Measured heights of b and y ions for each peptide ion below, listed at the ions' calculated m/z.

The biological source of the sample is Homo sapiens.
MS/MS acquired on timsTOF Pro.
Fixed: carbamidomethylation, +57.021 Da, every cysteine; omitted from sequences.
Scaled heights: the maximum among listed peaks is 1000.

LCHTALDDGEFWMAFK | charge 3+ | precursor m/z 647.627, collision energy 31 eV
-----
365.218   850 (y3)
411.181   471 (b3)
415.207   1000 (y6 2+)
463.705   671 (b8 2+)
496.259   657 (y4)
508.239   400 (y8 2+)
556.737   721 (b10 2+)
583.266   721 (b5)
682.338   471 (y5)
696.350   650 (b6)
811.377   664 (b7)
829.407   721 (y6)
926.404   586 (b8)
983.425   529 (b9)
1015.471   650 (y8)
1112.468   143 (b10)
1245.525   64 (y10)
1259.536   229 (b11)
-----

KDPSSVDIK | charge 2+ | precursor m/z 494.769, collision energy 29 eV
-----
244.129   673 (b2)
260.197   433 (y2)
375.224   307 (y3)
428.214   327 (b4)
515.246   507 (b5)
561.324   433 (y5)
614.314   820 (b6)
648.356   767 (y6)
729.341   620 (b7)
745.409   1000 (y7)
842.425   340 (b8)
860.436   860 (y8)
-----

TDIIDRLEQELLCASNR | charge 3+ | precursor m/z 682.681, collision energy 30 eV
-----
443.250   443 (b4)
447.231   725 (y4)
545.769   1000 (y9 2+)
607.262   517 (y5)
607.307   523 (b10 2+)
720.346   678 (y6)
802.396   819 (y13 2+)
833.430   725 (y7)
858.939   188 (y14 2+)
879.441   946 (b15 2+)
915.481   436 (y15 2+)
956.505   369 (b8)
962.472   631 (y8)
972.994   651 (y16 2+)
1084.563   543 (b9)
1090.531   295 (y9)
1213.606   215 (b10)
-----

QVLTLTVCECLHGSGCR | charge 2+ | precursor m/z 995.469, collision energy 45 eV
-----
392.171   871 (y3)
442.266   733 (b4)
536.225   1000 (y5)
555.350   723 (b5)
656.398   495 (b6)
673.283   89 (y6)
755.466   733 (b7)
946.398   624 (y8)
1435.588   327 (y12)
-----

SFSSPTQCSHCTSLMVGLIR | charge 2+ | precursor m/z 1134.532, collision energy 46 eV
-----
288.203   681 (y2)
458.309   458 (y4)
506.225   62 (b5)
607.272   639 (b6)
688.417   611 (y6)
735.331   458 (b7)
895.361   500 (b8)
1119.452   1000 (b10)
-----

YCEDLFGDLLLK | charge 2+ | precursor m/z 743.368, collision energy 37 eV
-----
324.101   1000 (b2)
453.144   295 (b3)
568.171   295 (b4)
658.413   197 (y6)
805.482   254 (y7)
918.566   570 (y8)
1162.635   414 (y10)
-----